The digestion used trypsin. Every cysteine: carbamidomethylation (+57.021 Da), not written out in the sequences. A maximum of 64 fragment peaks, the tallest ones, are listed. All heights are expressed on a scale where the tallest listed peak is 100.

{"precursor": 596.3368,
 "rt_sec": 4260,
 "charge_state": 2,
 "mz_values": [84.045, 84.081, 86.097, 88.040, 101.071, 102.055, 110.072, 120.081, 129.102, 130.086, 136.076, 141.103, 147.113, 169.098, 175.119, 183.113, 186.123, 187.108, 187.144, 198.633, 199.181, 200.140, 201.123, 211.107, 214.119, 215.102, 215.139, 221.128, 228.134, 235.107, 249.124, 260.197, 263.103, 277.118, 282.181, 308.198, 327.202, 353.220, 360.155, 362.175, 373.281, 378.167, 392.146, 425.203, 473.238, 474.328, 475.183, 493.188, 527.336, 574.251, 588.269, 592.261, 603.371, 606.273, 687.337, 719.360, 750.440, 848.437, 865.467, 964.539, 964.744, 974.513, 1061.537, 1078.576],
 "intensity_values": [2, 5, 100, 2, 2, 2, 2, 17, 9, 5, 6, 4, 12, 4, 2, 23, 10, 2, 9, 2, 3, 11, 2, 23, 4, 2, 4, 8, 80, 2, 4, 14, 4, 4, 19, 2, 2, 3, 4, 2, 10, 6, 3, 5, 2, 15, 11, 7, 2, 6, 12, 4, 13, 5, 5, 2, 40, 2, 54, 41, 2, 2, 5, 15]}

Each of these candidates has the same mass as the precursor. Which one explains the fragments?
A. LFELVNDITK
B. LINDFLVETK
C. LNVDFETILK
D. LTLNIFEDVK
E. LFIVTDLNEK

(C)
Match counts for b and y ions: 2 for A, 2 for B, 11 for C, 3 for D and 3 for E.

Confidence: 0.99
Fragment assignments:
84.045: immonium E-H2O
84.081: immonium K-NH3
86.097: immonium L/I
88.040: immonium D
102.055: immonium E
120.081: immonium F
129.102: y1-H2O
130.086: y1-NH3
147.113: y1
186.123: int. NV-CO
187.108: int. VD-CO
187.144: int. TI-CO
200.140: a2
211.107: b2-NH3
214.119: int. NV
215.102: int. VD
215.139: int. TI
228.134: b2
235.107: int. DF-CO
249.124: int. FE-CO
260.197: y2
263.103: int. DF
277.118: int. FE
327.202: b3
360.155: int. FET-H2O
373.281: y3
378.167: int. FET
392.146: int. DFE
425.203: b4-NH3
474.328: y4
603.371: y5
750.440: y6
848.437: y7-NH3
865.467: y7
964.539: y8
1078.576: y9